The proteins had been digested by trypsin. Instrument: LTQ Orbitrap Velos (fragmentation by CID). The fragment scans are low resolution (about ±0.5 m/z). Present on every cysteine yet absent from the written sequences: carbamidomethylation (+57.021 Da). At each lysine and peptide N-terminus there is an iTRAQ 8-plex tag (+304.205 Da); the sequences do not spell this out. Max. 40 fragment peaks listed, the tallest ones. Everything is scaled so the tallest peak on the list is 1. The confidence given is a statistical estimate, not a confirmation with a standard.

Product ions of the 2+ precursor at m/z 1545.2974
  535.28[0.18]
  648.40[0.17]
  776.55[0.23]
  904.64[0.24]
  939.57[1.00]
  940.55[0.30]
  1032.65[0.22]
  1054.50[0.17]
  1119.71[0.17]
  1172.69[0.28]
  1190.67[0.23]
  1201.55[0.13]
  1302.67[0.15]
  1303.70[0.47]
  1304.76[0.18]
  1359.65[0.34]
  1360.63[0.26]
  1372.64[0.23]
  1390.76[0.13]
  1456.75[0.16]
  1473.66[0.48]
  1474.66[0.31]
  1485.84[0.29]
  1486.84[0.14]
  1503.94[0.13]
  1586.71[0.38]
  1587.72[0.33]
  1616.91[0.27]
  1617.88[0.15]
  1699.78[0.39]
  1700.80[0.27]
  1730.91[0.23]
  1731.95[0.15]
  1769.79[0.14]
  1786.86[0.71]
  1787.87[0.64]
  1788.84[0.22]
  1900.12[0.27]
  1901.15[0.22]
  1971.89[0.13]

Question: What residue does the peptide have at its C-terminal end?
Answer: It is arginine (R).

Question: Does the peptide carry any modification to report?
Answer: Nope.

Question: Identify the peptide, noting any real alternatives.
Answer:
  TEIQQQSALSLLNGTFDFQNDFLR (confidence 0.99)

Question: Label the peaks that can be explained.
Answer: {"y7+": 939.57, "y15+": 1786.86, "y15+ iso1": 1787.87, "y12+": 1473.66, "b9+": 1303.70, "y14+": 1699.78, "y13+": 1586.71, "y11+": 1359.65, "y13+ iso1": 1587.72, "y12+ iso1": 1474.66, "y7+ iso1": 940.55, "b11-H2O+": 1485.84, "b8-H2O+": 1172.69, "y14+ iso1": 1700.80, "y16+": 1900.12, "b12+": 1616.91, "y11+ iso1": 1360.63, "b5+": 904.64, "b8+": 1190.67, "b13+": 1730.91, "b10-H2O+": 1372.64, "b4+": 776.55, "y16+ iso1": 1901.15, "b6+": 1032.65, "b2+": 535.28, "b9+ iso1": 1304.76, "b3+": 648.40, "b7+": 1119.71, "y8+": 1054.50, "b12+ iso1": 1617.88, "y10+": 1302.67, "b13+ iso1": 1731.95, "y9+": 1201.55, "b11+": 1503.94, "b10+": 1390.76}

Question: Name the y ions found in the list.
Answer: y7, y8, y9, y10, y11, y12, y13, y14, y15 and y16.

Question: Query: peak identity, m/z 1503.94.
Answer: What appears at m/z 1503.94 is b11+, namely the first 11 residues (TEIQQQSALSL), charge 1+.

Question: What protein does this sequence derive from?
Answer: Signal recognition particle receptor subunit alpha (Srpra, Q3KRC3, Rattus norvegicus), residues 96 to 119.

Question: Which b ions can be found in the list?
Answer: b2, b3, b4, b5, b6, b7, b8, b9, b10, b11, b12 and b13.